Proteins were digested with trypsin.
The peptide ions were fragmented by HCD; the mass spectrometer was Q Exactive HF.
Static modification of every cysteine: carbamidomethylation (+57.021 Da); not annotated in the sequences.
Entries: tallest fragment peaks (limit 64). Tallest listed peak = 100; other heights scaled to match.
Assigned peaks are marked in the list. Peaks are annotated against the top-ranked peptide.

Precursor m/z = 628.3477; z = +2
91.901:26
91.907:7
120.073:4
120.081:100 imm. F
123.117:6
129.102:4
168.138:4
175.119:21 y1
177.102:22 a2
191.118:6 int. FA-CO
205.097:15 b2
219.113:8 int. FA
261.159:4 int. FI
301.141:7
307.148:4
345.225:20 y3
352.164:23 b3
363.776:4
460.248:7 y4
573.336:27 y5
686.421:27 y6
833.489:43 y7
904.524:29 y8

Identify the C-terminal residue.
Arginine [R].

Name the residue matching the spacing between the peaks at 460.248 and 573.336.
Here the gap is 113.088, a match for leucine or isoleucine (L/I) with its residue mass of 113.084.

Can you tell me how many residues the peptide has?
It has 11 residues.

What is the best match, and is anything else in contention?
1) GFFAFILDAVR (secure)

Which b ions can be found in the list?
b2 and b3.

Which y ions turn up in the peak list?
y1, y3, y4, y5, y6, y7 and y8.